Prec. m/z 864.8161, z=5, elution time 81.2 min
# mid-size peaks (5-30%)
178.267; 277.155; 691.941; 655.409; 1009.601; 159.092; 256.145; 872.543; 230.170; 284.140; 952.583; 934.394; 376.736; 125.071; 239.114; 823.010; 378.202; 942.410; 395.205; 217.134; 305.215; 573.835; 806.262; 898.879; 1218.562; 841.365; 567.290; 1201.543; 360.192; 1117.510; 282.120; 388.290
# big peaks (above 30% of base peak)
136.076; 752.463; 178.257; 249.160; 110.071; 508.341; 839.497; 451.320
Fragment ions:
110.071  imm. H
136.076  imm. Y
159.092  imm. W
239.114  int(TH)
249.160  a2
256.145  int(PW-CO)
277.155  b2
282.120  int(SHG)
284.140  int(PW)
305.215  tag ion
360.192  b3-H2O
376.736  y4++
378.202  b3
395.205  int(SHGL)
451.320  y1
508.341  y2
573.835  y8++
655.409  y3
752.463  y4
839.497  y5
952.583  y6
1009.601  y7
1117.510  b9
1201.543  b10-NH3
1218.562  b10
Top candidate: YLTLTHNC(+57.02)NTPWADNWLVDRGDDEAESHGLSPFGK(+304.21) (confidence 90%)
Matched intensity: 73% | Backbone bonds with an ion: 12 of 34 | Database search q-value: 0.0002 | Protein's organism: Mus musculus

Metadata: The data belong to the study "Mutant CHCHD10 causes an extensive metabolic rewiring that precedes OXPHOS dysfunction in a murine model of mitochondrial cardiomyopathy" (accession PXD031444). The analysed material came from Mus musculus. The peptides come from proteins digested with trypsin. Which instrument and fragmentation? Orbitrap Fusion Lumos and HCD.